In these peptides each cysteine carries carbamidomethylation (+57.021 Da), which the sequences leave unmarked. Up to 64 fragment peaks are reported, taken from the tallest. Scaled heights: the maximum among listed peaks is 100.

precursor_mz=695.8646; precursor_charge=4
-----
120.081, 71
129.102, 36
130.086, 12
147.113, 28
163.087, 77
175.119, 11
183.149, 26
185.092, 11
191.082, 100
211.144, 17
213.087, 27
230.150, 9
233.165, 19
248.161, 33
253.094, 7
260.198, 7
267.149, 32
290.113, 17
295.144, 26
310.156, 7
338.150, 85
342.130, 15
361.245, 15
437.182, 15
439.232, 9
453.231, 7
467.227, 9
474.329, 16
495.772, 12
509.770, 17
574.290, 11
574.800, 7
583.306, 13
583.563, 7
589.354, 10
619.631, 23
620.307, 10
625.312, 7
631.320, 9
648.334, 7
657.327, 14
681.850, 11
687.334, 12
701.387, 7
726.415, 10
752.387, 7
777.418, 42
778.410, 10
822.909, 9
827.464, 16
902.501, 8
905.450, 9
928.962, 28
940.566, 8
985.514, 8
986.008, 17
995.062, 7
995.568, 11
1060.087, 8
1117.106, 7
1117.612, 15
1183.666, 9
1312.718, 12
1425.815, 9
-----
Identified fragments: 120.08 -> Imm-F, 129.10 -> y(1)-H2O, 130.09 -> y(1)-NH3, 147.11 -> y(1), 163.09 -> a(1), 183.15 -> int LP-CO, 185.09 -> int PD-CO, 191.08 -> b(1), 211.14 -> int LP, 213.09 -> int PD, 230.15 -> y(2)-H2O, 248.16 -> y(2), 253.09 -> int HD, 310.16 -> a(2), 338.15 -> b(2), 342.13 -> int PDE, 361.25 -> y(3), 467.23 -> int LTHD, 474.33 -> y(4), 583.31 -> y(20)^4+, 589.35 -> y(5), 648.33 -> y(11)-NH3^2+, 726.42 -> y(6), 827.46 -> y(7)
Rank 1: [+43.0058]-FFLPDEGKLQHLENELTHDIITK [99%]
Mods: carbamylation on the N-terminus; Monoisotopic mass: 2779.4181 Da; Error: +4.0 ppm; Cleavages seen: 10 of 22; Neutral mass: 2779.429 Da; Order taken from the database: P4-L16

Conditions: The sample was prepared from Homo sapiens. Sample details: clinical group: histologically normal; time: fetal; material: gut; extract: basic reversed-phase peptide fractionation; method: basic reversed-phase fractionation, LTQ Orbitrap Elite; fraction: 16. Fragmentation = HCD.